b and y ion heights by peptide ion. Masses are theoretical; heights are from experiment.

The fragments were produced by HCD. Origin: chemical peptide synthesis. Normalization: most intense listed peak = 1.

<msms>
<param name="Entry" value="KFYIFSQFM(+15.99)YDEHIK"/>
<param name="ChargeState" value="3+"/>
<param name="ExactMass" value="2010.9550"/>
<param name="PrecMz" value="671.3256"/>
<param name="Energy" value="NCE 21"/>
<mz_values>147.1128 260.1969 276.1707 397.2558 402.6980 439.2340 476.2157 526.2984 531.2764 549.7499 552.3181 604.7941 613.7792 641.3253 657.2952 699.3865 730.8294 786.4185 787.3714 804.3887 868.9031 876.8900 914.4771 933.4320 942.4373 951.4241 1061.5455 1098.4924</mz_values>
<intensity_values>0.180 0.051 0.128 0.061 0.128 0.069 0.182 0.047 0.070 0.500 0.302 0.240 0.042 0.338 0.463 0.288 0.525 0.068 0.194 0.746 0.607 0.263 0.483 0.520 1.000 0.523 0.177 0.274</intensity_values>
<annotation>"y1" "y2" "b2" "y3" "y6^2" "b3" "y7^2" "y4" "b8^2" "y8^2" "b4" "b9^2" "y9^2" "y5" "y10^2" "b5" "y11^2" "b6" "y12^2" "y6" "y13^2" "b13^2" "b7" "b14^2" "y14^2" "y7" "b8" "y8"</annotation>
</msms>

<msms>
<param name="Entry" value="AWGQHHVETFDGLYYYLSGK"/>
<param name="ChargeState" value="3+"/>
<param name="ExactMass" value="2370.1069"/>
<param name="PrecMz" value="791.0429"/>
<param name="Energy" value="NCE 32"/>
<mz_values>147.1128 204.1343 258.1237 291.1663 315.1452 359.1644 404.2504 408.6986 447.2238 473.2199 523.7438 532.2766 567.3137 580.2626 597.2780 654.7914 663.3243 683.3022 717.3216 730.3770 739.8442 816.3900 821.3759 893.4404 896.4330 902.9075 945.4326 964.9625 1006.5244 1046.4802 1057.5026 1063.5459 1178.5729 1193.5487 1308.5756 1325.6412 1365.5970 1426.6890 1478.6812 1555.7314</mz_values>
<intensity_values>0.103 0.274 0.476 0.713 0.024 0.070 0.455 0.091 0.056 0.399 0.388 0.016 0.625 0.097 0.115 0.434 0.048 0.825 0.389 0.807 0.328 0.232 0.154 1.000 0.087 0.063 0.201 0.075 0.140 0.104 0.252 0.415 0.399 0.046 0.051 0.103 0.107 0.072 0.059 0.048</intensity_values>
<annotation>"y1" "y2" "b2" "y3" "b3" "b6^2" "y4" "b7^2" "y7^2" "b8^2" "b9^2" "y9^2" "y5" "b5" "b10^2" "b11^2" "y11^2" "b12^2" "b6" "y6" "b13^2" "b7" "b14^2" "y7" "y15^2" "b15^2" "b8" "y16^2" "y8" "b9" "y18^2" "y9" "y10" "b10" "b11" "y11" "b12" "y12" "b13" "y13"</annotation>
</msms>

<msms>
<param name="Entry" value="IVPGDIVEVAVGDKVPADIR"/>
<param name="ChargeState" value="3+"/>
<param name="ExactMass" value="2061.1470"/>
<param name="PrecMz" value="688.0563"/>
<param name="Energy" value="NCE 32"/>
<mz_values>175.1190 213.1598 286.1635 288.2030 399.7452 403.2299 474.2671 482.2609 485.7694 535.3036 570.8222 571.3198 620.3564 670.3882 684.8777 734.4119 790.9540 798.4832 848.4674 876.9781 913.5101 925.5045 970.5316 1069.6000 1140.6372 1239.7056 1368.7482 1467.8165</mz_values>
<intensity_values>0.069 0.279 0.052 1.000 0.021 0.010 0.015 0.158 0.030 0.030 0.052 0.593 0.076 0.149 0.145 0.271 0.092 0.104 0.134 0.273 0.056 0.552 0.254 0.109 0.143 0.056 0.059 0.023</intensity_values>
<annotation>"y1" "b2" "y5^2" "y2" "y7^2" "y3" "y4" "b5" "y9^2" "y10^2" "y11^2" "y5" "y12^2" "y6" "y13^2" "y14^2" "y15^2" "y7" "y16^2" "y17^2" "y8" "y18^2" "y9" "y10" "y11" "y12" "y13" "y14"</annotation>
</msms>